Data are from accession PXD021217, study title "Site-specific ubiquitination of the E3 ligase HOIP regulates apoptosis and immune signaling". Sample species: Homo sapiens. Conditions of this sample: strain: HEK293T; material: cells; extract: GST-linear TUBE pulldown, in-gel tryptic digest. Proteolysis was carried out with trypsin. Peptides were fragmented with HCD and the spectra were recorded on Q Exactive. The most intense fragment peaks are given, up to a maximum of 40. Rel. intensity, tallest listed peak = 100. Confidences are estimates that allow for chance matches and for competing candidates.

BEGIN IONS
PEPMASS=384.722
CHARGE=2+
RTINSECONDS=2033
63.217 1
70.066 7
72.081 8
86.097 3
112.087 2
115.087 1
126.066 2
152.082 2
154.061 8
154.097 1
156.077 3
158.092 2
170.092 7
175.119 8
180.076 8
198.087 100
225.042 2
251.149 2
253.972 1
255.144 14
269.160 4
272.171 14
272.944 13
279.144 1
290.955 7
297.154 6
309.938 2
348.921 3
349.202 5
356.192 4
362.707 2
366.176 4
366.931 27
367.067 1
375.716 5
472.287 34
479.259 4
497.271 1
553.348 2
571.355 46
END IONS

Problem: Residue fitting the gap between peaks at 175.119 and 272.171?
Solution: For a gap of 97.052, the match is proline (P), with residue mass 97.053.

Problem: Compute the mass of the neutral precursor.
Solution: 767.429 Da [(m/z − 1.00728) × 2].

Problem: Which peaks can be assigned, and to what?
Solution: y1 (175.12) | y2 (272.17) | y4 (472.29) | y6^2 (349.20) | b3 (297.15) | b5 (497.27) | y1-NH3 (158.09) | y2-NH3 (255.14) | b3-H2O (279.14) | b4-H2O (366.18) | b5-H2O (479.26) | a3 (269.16) | precursor-H2O^2 (375.72) | immonium P (70.07) | immonium L/I (86.10) | immonium R-NH3 (112.09)

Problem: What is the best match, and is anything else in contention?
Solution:
  APQSIPR | probable